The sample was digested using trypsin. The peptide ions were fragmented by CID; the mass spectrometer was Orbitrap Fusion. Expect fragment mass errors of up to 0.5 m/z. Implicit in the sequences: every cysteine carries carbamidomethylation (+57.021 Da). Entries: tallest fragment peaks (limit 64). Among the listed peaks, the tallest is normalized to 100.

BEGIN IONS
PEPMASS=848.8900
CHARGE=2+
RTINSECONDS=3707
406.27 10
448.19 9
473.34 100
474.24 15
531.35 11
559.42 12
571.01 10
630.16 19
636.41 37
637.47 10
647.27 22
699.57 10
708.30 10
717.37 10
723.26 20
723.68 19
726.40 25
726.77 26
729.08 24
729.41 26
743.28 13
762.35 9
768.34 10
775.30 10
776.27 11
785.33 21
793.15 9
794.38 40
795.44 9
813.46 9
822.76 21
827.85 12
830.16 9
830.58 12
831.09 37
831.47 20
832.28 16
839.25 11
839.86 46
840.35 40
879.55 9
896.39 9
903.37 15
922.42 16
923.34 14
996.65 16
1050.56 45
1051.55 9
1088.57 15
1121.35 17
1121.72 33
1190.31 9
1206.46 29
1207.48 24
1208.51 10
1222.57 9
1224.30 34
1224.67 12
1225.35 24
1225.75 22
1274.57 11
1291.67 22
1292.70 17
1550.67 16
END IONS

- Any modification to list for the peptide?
  No modifications to list.

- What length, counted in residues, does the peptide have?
  Its length is 16 residues.

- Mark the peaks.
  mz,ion
473.34,y5
636.41,y6 +Y
723.26,y7 +S
794.38,y8 +A
922.42,y9 +Q
1050.56,y10 +Q
1121.72,y11 +A
1291.67,y13 +GL
726.40,y14^2 +C
406.27,b3 +NMC
647.27,b6 +GLA
775.30,b7 +Q
903.37,b8 +Q
1224.67,b11 +ASY
1550.67,b15
1206.46,b11-H2O
839.86,prec-H2O^2
474.24,y5 iso1
637.47,y6 iso1
795.44,y8 iso1
1051.55,y10 iso1
1292.70,y13 iso1

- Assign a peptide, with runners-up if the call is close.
  * NMCGLAQQASYPTGAK (confidence 99%)

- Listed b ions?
  b3, b6, b7, b8, b11 and b15.

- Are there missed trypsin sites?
  Count: 0.

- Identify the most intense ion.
  What appears at m/z 473.34 is y5, namely the last 5 residues (PTGAK), charge 1+.

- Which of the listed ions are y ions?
  y5, y6, y7, y8, y9, y10, y11, y13 and y14.